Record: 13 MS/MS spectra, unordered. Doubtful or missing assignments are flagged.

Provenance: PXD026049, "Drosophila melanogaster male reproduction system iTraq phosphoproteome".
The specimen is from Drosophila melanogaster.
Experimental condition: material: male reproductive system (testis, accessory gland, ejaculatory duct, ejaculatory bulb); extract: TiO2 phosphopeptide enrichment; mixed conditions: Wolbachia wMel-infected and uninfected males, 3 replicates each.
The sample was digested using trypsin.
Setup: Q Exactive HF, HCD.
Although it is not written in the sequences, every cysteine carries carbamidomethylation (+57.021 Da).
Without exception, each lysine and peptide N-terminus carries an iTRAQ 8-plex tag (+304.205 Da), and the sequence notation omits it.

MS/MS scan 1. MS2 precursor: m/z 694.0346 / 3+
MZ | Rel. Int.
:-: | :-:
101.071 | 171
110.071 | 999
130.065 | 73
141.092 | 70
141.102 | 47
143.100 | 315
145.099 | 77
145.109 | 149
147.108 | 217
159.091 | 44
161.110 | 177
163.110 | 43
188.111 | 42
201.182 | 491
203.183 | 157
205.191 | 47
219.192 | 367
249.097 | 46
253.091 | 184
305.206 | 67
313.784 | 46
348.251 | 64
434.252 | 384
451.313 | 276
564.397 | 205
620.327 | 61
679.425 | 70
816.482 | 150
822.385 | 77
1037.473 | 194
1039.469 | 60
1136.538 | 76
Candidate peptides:
1. EWSDTNVQHDIK - 99%
Formula: C77[13C]14H142N24[15N]2O29; Precursor error: -1.3 ppm; Share of listed intensity explained: 53%; Order not shown by the fragments: S3-D4, T5-N6
Peak identities:
- 101.071: imm Q
- 110.071: imm H
- 159.091: imm W
- 253.091: int(HD)
- 434.252: b1
- 451.313: y1
- 564.397: y2
- 620.327: b2
- 679.425: y3
- 816.482: y4
- 822.385: b4
- 1037.473: b6
- 1136.538: b7

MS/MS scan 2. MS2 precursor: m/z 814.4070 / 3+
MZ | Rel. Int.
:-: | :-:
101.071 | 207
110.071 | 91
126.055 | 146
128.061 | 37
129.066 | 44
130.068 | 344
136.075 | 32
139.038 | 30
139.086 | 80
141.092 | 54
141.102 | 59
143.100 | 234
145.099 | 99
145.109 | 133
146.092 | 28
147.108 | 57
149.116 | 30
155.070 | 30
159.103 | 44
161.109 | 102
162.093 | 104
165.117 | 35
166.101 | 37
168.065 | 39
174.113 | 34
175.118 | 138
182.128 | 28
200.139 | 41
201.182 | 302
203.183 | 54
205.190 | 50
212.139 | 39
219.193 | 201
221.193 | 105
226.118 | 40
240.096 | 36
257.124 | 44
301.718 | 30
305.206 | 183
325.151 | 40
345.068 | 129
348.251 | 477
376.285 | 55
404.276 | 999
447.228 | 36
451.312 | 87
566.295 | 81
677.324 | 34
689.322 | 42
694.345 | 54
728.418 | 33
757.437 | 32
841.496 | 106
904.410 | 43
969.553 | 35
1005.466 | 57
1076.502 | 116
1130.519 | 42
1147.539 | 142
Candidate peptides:
1. VPTGS(+79.97)LQQVAATNTNQSNAR - 80%
2. VPT(+79.97)GSLQQVAATNTNQSNAR - 20%
The peaks do not settle the modification site.
Peak identities, assuming the first:
- 101.071: imm Q
- 175.118: y1
- 376.285: a1
- 404.276: b1
- 447.228: y4
- 689.322: y6
- 728.418: b5-H3PO4
- 841.496: b6-H3PO4
- 904.410: y8
- 969.553: b7-H3PO4
- 1005.466: y9
- 1076.502: y10
- 1130.519: y11-NH3
- 1147.539: y11

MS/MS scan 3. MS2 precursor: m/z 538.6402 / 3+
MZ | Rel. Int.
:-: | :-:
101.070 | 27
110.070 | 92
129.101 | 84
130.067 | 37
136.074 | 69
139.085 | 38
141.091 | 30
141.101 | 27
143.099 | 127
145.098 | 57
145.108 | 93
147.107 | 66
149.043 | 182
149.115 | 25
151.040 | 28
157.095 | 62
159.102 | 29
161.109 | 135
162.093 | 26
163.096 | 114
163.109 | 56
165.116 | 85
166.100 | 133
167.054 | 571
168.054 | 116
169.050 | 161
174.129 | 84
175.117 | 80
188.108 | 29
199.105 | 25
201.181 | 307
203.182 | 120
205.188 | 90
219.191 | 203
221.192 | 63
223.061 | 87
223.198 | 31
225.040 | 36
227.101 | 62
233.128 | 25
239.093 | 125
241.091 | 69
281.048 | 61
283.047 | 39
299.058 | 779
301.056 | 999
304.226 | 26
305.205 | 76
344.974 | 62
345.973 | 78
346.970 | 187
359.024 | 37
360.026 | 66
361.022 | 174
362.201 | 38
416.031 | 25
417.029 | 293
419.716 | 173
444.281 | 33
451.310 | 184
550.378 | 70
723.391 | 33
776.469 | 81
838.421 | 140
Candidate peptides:
1. RFDDPEVK - 90%
Formula: C58[13C]14H116N18[15N]2O21; Precursor error: -2.9 ppm; Share of listed intensity explained: 11%; Order not shown by the fragments: R1-D3, P5-E6
Peak identities:
- 305.205: whole tag
- 362.201: b3²⁺
- 419.716: b4²⁺
- 451.310: y1
- 550.378: y2
- 723.391: b3
- 776.469: y4
- 838.421: b4

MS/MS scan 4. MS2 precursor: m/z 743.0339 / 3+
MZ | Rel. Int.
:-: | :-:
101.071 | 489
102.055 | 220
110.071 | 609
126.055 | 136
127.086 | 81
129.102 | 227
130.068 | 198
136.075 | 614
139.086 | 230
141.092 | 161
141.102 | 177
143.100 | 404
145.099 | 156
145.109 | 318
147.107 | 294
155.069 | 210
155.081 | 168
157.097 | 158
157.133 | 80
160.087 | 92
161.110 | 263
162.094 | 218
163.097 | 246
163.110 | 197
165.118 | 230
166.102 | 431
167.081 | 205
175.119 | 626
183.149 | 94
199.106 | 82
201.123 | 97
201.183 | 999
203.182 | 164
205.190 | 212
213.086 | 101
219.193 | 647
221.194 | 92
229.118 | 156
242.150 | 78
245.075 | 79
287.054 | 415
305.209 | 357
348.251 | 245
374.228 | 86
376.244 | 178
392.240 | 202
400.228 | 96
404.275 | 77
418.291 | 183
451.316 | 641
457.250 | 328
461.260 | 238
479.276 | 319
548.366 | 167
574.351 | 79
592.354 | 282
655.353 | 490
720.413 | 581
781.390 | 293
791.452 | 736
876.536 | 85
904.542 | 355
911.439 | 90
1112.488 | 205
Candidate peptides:
1. SSLQALLSDEGS(+79.97)PTGPQR - 95%
Formula: C83[13C]7H152N26[15N]O36P; Precursor error: -1.7 ppm; Share of listed intensity explained: 35%; Order not shown by the fragments: L7-S12, P13-T14, P16-Q17
Peak identities:
- 101.071: imm Q
- 102.055: imm E
- 175.119: y1
- 305.209: whole tag
- 392.240: b1
- 400.228: y3
- 457.250: y4
- 461.260: b2-H2O
- 479.276: b2
- 574.351: b3-H2O
- 592.354: b3
- 655.353: y6
- 720.413: b4
- 781.390: y8-H3PO4
- 791.452: b5
- 876.536: a6
- 904.542: b6
- 1112.488: y11-H3PO4

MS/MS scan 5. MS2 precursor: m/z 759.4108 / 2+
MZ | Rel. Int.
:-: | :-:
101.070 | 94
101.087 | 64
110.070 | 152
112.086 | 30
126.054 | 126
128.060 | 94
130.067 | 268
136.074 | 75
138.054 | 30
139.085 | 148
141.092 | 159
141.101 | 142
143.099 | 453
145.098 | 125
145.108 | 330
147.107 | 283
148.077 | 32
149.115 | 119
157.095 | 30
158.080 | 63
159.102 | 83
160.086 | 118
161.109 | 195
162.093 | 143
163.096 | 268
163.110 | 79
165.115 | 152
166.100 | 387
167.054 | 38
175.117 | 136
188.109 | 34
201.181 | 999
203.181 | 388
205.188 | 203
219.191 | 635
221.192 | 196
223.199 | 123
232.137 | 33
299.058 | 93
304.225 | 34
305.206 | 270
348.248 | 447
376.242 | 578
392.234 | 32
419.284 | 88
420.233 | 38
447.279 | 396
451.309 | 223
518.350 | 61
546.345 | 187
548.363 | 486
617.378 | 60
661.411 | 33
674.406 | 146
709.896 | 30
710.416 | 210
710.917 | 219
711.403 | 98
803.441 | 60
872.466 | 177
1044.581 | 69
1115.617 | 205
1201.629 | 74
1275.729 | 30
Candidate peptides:
1. AAVQES(+79.97)PK - 99%
Formula: C49[13C]14H109N16[15N]2O22P; Precursor error: -2.7 ppm; Share of listed intensity explained: 33%; Order not shown by the fragments: none
Peak identities:
- 101.070: imm Q
- 305.206: whole tag
- 348.248: a1
- 376.242: b1
- 419.284: a2
- 447.279: b2
- 451.309: y1
- 518.350: a3
- 546.345: b3
- 548.363: y2
- 617.378: y3-H3PO4
- 674.406: b4
- 710.416: prec-H3PO4²⁺
- 710.917: prec-H3PO4²⁺ M+1
- 803.441: b5
- 872.466: b6-H3PO4
- 1044.581: y7-H3PO4

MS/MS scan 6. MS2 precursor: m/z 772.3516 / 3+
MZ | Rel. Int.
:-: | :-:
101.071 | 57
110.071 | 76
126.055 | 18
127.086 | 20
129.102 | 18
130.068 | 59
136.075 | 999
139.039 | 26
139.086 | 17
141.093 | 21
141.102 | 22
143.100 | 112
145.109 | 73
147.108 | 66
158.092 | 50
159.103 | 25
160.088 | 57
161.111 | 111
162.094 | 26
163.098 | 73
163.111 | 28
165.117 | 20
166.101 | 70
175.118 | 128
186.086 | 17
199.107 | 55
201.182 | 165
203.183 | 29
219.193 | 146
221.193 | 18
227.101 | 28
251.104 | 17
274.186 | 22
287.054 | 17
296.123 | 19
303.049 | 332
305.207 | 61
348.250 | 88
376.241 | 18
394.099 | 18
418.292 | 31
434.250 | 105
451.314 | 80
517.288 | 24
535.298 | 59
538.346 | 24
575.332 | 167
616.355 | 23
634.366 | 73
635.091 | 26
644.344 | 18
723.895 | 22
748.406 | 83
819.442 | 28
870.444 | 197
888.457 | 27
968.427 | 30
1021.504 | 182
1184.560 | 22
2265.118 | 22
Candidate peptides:
1. ETVNASDYYPES(+79.97)PGFVR - 99%
Formula: C93[13C]7H148N24[15N]O36P; Precursor error: -5.7 ppm; Share of listed intensity explained: 53%; Order not shown by the fragments: S6-D7, P10-S12, P13-F15
Peak identities:
- 136.075: imm Y
- 158.092: y1-NH3
- 175.118: y1
- 186.086: int(NA)
- 199.107: int(PE-CO)
- 227.101: int(PE)
- 274.186: y2
- 394.099: int(PES(+79.97))
- 434.250: b1
- 517.288: b2-H2O
- 535.298: b2
- 575.332: y5
- 616.355: b3-H2O
- 634.366: b3
- 644.344: y6-H3PO4
- 748.406: b4
- 819.442: b5
- 870.444: y8-H3PO4
- 888.457: b6-H2O
- 968.427: y8
- 1021.504: b7
- 1184.560: b8

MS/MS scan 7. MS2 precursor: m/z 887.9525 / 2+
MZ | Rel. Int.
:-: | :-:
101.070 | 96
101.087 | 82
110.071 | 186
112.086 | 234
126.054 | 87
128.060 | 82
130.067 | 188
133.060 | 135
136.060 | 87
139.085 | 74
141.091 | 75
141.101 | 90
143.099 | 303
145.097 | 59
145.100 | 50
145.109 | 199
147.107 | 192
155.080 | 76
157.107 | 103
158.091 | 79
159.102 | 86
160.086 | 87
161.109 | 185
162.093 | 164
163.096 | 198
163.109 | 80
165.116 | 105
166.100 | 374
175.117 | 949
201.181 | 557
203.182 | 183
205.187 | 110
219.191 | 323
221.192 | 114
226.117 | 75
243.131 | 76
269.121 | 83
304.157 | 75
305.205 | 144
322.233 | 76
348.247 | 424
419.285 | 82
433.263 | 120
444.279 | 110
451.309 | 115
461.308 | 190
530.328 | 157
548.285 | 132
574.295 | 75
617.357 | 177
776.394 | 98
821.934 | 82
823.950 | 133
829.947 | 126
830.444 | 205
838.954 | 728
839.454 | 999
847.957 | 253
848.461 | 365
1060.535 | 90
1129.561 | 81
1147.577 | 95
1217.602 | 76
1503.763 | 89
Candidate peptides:
1. RSS(+79.97)QSSVEIIER - 65%
2. RSSQSS(+79.97)VEIIER - 10%
3. RSSQS(+79.97)SVEIIER - 10%
4. RS(+79.97)SQSSVEIIER - 5%
The peaks do not settle the modification site.
Peak identities, assuming the first:
- 101.070: imm Q
- 112.086: imm R-NH3
- 157.107: y1-H2O
- 158.091: y1-NH3
- 175.117: y1
- 304.157: y2
- 461.308: b1
- 530.328: y4
- 574.295: b8-H3PO4²⁺
- 617.357: b3-H3PO4
- 838.954: prec-H3PO4²⁺
- 839.454: prec-H3PO4²⁺ M+1

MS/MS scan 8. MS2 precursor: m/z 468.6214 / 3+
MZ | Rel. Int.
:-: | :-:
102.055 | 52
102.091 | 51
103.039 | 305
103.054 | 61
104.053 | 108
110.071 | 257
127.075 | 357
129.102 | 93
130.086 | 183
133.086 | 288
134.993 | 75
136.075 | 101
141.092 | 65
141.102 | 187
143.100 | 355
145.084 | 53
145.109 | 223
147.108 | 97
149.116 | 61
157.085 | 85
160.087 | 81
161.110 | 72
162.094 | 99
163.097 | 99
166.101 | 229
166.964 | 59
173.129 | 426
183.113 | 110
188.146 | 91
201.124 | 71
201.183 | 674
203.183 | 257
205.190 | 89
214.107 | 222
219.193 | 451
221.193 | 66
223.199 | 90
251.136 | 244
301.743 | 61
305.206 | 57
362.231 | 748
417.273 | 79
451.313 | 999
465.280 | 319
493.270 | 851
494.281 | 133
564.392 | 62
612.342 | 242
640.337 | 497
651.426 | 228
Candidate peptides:
1. GMFISIK - 99%
Formula: C51[13C]14H110N14[15N]2O15S; Precursor error: -3.1 ppm; Share of listed intensity explained: 38%; Order not shown by the fragments: none
Peak identities:
- 104.053: imm M
- 362.231: b1
- 451.313: y1
- 465.280: a2
- 493.270: b2
- 564.392: y2
- 612.342: a3
- 640.337: b3
- 651.426: y3

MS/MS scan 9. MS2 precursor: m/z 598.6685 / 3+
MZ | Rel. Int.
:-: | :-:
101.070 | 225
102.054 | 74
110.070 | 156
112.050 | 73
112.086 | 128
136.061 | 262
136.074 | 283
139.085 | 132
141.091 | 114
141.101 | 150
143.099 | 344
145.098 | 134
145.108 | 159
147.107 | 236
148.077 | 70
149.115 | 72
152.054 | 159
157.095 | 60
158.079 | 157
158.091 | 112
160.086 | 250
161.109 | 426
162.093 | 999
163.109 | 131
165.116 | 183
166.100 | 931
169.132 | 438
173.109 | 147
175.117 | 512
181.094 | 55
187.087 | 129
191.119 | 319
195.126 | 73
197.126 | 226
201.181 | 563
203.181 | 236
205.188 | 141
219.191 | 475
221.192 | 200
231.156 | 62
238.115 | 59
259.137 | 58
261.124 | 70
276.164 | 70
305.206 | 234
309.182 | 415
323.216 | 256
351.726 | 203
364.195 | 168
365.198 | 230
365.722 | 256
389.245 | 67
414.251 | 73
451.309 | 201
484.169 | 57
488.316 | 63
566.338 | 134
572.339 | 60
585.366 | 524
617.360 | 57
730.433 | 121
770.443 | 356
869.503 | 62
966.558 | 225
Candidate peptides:
1. RSS(+79.97)LPVGQPVLTR - 80%
2. RS(+79.97)SLPVGQPVLTR - 20%
The peaks do not settle the modification site.
Peak identities, assuming the first:
- 101.070: imm Q
- 112.086: imm R-NH3
- 158.091: y1-NH3
- 175.117: y1
- 195.126: y3²⁺
- 231.156: b1²⁺
- 259.137: y2-NH3
- 276.164: y2
- 309.182: b3-H3PO4²⁺
- 365.722: b4-H3PO4²⁺
- 389.245: y3
- 414.251: b5-H3PO4²⁺
- 488.316: y4
- 585.366: y5
- 617.360: b3-H3PO4
- 730.433: b4-H3PO4
- 770.443: y7
- 869.503: y8
- 966.558: y9

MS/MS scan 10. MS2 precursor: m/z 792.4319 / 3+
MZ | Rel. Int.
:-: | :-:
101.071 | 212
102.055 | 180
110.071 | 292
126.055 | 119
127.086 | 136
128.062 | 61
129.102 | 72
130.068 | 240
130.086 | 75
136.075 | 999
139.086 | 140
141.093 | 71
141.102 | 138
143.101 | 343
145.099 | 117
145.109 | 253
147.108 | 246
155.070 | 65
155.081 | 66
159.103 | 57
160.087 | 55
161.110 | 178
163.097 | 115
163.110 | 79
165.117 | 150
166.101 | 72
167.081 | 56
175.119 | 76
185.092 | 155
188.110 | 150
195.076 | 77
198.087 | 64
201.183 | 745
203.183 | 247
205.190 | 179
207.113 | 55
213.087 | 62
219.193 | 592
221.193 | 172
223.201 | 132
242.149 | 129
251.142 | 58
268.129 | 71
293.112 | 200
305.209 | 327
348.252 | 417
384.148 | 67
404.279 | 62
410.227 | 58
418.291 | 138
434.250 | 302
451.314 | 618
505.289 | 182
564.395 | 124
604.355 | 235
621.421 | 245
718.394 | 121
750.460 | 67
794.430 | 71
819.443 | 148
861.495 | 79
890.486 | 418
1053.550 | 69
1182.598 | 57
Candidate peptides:
1. EAVNTAYETTLQEGLK - 99%
Formula: C90[13C]14H171N25[15N]2O35; Precursor error: -4.3 ppm; Share of listed intensity explained: 38%; Order not shown by the fragments: T9-Q12
Peak identities:
- 101.071: imm Q
- 102.055: imm E
- 136.075: imm Y
- 305.209: whole tag
- 434.250: b1
- 451.314: y1
- 505.289: b2
- 564.395: y2
- 604.355: b3
- 621.421: y3
- 718.394: b4
- 750.460: y4
- 819.443: b5
- 861.495: y5-NH3
- 890.486: b6
- 1053.550: b7
- 1182.598: b8

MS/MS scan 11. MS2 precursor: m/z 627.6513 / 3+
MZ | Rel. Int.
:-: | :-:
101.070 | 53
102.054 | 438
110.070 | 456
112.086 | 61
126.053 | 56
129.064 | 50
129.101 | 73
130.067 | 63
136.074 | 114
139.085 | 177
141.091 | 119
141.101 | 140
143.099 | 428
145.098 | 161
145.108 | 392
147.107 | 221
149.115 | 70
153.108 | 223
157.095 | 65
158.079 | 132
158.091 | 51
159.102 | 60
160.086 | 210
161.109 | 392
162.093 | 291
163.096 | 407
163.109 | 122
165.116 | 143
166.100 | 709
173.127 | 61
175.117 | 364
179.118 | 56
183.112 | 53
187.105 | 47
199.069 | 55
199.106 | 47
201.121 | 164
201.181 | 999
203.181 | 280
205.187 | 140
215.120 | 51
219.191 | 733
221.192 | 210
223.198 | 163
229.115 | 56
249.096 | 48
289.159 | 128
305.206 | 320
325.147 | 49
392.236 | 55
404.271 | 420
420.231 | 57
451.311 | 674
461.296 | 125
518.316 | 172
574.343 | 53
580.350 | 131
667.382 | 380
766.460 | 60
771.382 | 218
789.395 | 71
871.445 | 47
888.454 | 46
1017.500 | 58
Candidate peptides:
1. VGGSS(+79.97)DVEVSEK - 50%
2. VGGS(+79.97)SDVEVSEK - 40%
The peaks do not settle the modification site.
Peak identities, assuming the first:
- 102.054: imm E
- 305.206: whole tag
- 404.271: b1
- 451.311: y1
- 461.296: b2
- 518.316: b3
- 580.350: y2
- 667.382: y3
- 789.395: b6-H3PO4
- 888.454: b7-H3PO4
- 1017.500: b8-H3PO4

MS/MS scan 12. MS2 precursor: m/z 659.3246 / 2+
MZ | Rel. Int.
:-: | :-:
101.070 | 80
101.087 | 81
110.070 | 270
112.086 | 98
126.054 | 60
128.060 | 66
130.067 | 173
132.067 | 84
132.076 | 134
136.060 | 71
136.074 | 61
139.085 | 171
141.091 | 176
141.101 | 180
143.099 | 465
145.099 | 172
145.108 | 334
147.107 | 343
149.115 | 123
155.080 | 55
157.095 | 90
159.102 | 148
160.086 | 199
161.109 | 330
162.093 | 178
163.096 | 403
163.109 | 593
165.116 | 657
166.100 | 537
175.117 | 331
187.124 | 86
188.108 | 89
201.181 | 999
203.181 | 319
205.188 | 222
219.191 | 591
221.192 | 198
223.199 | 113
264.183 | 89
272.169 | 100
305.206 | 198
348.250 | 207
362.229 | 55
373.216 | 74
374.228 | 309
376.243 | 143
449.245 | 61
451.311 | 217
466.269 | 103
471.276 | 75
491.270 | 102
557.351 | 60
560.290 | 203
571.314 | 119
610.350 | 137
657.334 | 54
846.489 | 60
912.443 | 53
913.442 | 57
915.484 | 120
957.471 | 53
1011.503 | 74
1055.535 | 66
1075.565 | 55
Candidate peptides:
1. ADS(+79.97)PPPPPR - 90%
Formula: C48[13C]7H89N15[15N]O19P; Precursor error: -6.5 ppm; Share of listed intensity explained: 13%; Order not shown by the fragments: S3-P5
Peak identities:
- 112.086: imm R-NH3
- 175.117: y1
- 272.169: y2
- 305.206: whole tag
- 348.250: a1
- 376.243: b1
- 449.245: y4-NH3
- 466.269: y4
- 491.270: b2
- 560.290: b3-H3PO4
- 657.334: b4-H3PO4

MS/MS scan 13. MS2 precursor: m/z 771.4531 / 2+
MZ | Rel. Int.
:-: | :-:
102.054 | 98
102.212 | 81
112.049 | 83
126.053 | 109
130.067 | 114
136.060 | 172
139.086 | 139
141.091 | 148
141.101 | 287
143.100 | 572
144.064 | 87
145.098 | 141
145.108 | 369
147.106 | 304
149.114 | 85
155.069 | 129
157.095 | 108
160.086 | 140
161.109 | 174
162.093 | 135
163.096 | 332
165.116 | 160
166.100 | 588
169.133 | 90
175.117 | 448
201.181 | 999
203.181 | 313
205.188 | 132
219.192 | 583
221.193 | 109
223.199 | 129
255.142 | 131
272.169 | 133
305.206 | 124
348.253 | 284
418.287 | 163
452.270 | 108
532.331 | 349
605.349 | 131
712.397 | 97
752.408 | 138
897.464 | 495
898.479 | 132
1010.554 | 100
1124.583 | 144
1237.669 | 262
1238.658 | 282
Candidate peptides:
1. LNIPVSEVNPR - 99%
Formula: C61[13C]7H116N19[15N]O20; Precursor error: +2.4 ppm; Share of listed intensity explained: 21%; Order not shown by the fragments: P4-N9
Peak identities:
- 102.054: imm E
- 175.117: y1
- 255.142: y2-NH3
- 272.169: y2
- 305.206: whole tag
- 418.287: b1
- 532.331: b2
- 897.464: y8
- 1010.554: y9
- 1124.583: y10